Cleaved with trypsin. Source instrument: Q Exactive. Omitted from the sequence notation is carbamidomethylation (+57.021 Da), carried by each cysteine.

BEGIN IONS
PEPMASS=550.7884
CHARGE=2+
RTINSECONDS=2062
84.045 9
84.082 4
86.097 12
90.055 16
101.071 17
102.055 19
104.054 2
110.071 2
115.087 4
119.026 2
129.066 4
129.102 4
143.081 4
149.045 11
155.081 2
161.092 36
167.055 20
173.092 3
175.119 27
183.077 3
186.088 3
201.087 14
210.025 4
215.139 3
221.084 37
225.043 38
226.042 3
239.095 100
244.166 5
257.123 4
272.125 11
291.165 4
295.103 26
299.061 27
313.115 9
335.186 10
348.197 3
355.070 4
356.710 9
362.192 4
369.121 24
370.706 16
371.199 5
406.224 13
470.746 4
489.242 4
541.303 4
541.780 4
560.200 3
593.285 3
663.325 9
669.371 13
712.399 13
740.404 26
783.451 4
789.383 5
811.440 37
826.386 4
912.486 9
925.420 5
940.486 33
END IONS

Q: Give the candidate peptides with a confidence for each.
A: VVRDAQAAEAA - 0.99

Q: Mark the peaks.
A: b8+ (811.440), y2+ (161.092), b9+ (940.486), b7+ (740.404), E immonium (102.055), Q immonium (101.071), y1+ (90.055), b7++ (370.706), b6+ (669.371), b8++ (406.224), y3-H2O+ (272.125), b6++ (335.186), E-H2O immonium (84.045), a9+ (912.486), prec-H2O++ (541.780), b9++ (470.746), a8+ (783.451), y2-H2O+ (143.081), b7-NH3++ (362.192)

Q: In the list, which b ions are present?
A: b6, b7, b8 and b9.